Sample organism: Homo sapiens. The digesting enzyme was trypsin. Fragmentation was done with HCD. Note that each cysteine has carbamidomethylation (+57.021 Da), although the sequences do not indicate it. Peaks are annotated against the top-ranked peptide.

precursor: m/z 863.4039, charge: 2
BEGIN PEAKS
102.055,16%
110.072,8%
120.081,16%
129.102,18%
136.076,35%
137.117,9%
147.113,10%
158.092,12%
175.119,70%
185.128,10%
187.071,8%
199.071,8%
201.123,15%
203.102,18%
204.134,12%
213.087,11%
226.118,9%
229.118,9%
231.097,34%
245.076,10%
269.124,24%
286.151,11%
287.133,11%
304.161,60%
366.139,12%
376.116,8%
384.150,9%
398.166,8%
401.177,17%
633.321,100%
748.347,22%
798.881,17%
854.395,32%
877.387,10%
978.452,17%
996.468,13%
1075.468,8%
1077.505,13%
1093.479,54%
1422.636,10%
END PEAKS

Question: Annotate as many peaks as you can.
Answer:
175.119 → y1 +R
304.161 → y2 +E
633.321 → y5 +TVE
748.347 → y6 +N(deam)
877.387 → y7 +E
1077.505 → y9 +SL
798.881 → y13(2+)
286.151 → b2 +ER
401.177 → b3 +D
978.452 → b8
1093.479 → b9 +N(deam)
1422.636 → b12 +TVE
158.092 → y1-17
287.133 → y2-17
269.124 → b2-17
384.150 → b3-17
1075.468 → b9-18
102.055 → a1
854.395 → parent-18(2+)
201.123 → internal-SL
229.118 → internal-VE
245.076 → internal-EN(deam)
120.081 → imm F

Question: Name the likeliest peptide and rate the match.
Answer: ERDFTSLEN(deam)TVEER
Estimated confidence: high, 99%
Next best: -